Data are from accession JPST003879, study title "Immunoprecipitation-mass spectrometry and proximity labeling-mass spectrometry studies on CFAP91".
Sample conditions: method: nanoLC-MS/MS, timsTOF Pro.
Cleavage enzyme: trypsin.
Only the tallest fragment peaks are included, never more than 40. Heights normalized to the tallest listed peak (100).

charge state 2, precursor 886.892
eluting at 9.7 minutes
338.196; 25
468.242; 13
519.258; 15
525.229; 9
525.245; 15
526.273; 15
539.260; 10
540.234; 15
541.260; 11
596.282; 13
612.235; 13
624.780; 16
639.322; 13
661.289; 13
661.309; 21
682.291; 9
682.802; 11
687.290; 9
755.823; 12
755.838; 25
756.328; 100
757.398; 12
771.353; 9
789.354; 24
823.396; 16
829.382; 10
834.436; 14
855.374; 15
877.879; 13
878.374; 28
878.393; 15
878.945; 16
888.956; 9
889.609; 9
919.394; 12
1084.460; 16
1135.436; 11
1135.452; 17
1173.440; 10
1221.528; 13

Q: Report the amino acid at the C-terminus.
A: Residue: arginine (R).

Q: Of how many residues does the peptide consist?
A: The peptide is 14 residues long.

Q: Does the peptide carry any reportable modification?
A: Yes; carbamidomethylation on C7.

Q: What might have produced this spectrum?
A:
1. YVFDIGC(cam)EQHGEYR [99%]

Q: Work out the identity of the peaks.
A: {"b4": 525.229, "y10²⁺": 624.780, "y5": 661.309, "y11²⁺": 682.291, "y12²⁺": 755.823, "y6-H2O": 771.353, "y6": 789.354, "b7": 855.374, "p-H2O²⁺": 877.879, "p-NH3²⁺": 878.374, "y9": 1135.452}

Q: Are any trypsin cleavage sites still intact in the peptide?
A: No.